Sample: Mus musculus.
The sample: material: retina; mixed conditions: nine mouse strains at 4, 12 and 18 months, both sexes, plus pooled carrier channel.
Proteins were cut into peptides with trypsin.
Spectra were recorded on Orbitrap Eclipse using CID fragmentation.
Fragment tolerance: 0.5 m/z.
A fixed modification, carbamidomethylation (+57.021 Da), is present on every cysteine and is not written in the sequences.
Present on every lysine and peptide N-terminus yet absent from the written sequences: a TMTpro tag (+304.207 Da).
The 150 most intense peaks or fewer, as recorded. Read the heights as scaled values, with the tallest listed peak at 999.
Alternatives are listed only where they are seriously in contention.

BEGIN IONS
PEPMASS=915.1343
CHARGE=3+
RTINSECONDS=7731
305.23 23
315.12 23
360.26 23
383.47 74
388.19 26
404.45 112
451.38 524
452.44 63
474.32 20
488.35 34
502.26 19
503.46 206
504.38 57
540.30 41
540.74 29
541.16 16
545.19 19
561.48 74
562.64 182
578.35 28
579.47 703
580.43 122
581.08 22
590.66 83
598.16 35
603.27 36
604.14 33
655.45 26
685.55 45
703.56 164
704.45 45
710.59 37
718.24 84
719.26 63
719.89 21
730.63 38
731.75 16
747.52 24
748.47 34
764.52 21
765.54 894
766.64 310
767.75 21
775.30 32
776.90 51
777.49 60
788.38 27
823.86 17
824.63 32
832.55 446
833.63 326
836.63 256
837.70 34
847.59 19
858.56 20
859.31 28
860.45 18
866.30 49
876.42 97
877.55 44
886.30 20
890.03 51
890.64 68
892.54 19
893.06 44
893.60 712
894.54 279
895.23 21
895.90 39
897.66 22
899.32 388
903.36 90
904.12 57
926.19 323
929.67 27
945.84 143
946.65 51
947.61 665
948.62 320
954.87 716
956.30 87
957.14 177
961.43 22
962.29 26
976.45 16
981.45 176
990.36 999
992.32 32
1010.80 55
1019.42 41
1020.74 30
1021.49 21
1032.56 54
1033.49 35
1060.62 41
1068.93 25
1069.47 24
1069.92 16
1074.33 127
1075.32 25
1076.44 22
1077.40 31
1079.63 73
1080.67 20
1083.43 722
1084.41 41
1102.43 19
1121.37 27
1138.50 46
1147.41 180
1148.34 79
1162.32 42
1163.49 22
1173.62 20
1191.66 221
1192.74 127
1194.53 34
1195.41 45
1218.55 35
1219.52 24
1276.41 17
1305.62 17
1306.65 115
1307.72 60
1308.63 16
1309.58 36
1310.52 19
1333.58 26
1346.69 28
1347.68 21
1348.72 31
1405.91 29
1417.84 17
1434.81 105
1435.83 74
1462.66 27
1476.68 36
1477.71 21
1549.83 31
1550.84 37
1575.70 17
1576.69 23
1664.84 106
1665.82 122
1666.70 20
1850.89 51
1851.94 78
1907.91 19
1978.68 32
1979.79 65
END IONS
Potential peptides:
1) VVSIEDPFDQDDWGAWQK - confident, 99%
Calculated mass: 2742.3786 Da
Precursor error: +0.9 ppm
Share of listed intensity explained: 73%
Bond coverage: 15 of 17
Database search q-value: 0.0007
Source protein: Alpha-enolase (Eno1, P17182)
Precursor neutral mass: 2742.381 Da
Cleavage: one end was not made by the enzyme
Order taken from the database: S3-I4, P7-F8
Peak assignments: 451.38 (y1); 579.47 (y2); 765.54 (y3); 836.63 (y4); 893.60 (y5); 1079.63 (y6); 655.45 (y8^2); 776.90 (y10^2); 899.32 (y12^2); 956.30 (y13^2); 404.45 (b1); 503.46 (b2); 703.56 (b4); 832.55 (b5); 947.61 (b6); 1191.66 (b8); 1306.65 (b9); 1434.81 (b10); 718.24 (b10^2); 1549.83 (b11); 1664.84 (b12); 1850.89 (b13); 926.19 (b13^2); 1907.91 (b14); 954.87 (b14^2); 990.36 (b15^2); 1083.43 (b16^2); 1147.41 (b17^2); 561.48 (y2-H2O); 747.52 (y3-H2O); 748.47 (y3-NH3); 685.55 (b4-H2O); 929.67 (b6-H2O); 1074.33 (b16-H2O^2); 981.45 (b15-H2O^2 or b15-NH3^2); 452.44 (y1 iso1); 504.38 (b2 iso1); 580.43 (y2 iso1); 704.45 (b4 iso1); 766.64 (y3 iso1); 837.70 (y4 iso1); 894.54 (y5 iso1); 948.62 (b6 iso1); 1080.67 (y6 iso1); 1192.74 (b8 iso1); 1307.72 (b9 iso1); 1435.83 (b10 iso1); 1550.84 (b11 iso1); 1665.82 (b12 iso1)